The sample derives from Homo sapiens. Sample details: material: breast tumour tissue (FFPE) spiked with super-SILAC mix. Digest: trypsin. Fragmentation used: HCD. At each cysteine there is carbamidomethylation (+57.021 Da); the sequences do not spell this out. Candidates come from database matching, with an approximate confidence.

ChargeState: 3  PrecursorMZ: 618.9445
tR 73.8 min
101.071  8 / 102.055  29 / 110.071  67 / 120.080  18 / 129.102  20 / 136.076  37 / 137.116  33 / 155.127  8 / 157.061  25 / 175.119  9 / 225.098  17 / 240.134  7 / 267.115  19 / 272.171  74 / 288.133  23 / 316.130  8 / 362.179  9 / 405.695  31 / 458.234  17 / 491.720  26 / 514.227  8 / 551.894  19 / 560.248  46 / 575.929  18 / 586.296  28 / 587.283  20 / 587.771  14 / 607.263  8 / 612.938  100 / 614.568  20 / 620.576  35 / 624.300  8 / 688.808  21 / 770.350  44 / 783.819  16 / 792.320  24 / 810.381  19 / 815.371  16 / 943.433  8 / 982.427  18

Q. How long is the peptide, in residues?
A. Residues: 15.

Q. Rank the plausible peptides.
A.
- EWYEKHGN[Deamidated]SHQGEPR (confidence 0.99)

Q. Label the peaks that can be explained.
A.
* 101.071 = immonium Q
* 102.055 = a1
* 110.071 = immonium H
* 136.076 = immonium Y
* 175.119 = y1
* 225.098 = int. SH
* 272.171 = y2
* 288.133 = a2
* 316.130 = b2
* 362.179 = y6^2
* 405.695 = y7^2
* 458.234 = y4
* 491.720 = y9^2
* 560.248 = y10^2
* 575.929 = y14^3
* 586.296 = y5
* 612.938 = p-H2O^3
* 624.300 = y11^2
* 688.808 = y12^2
* 770.350 = y13^2
* 783.819 = b13-NH3^2
* 792.320 = b13^2
* 810.381 = y7
* 982.427 = y9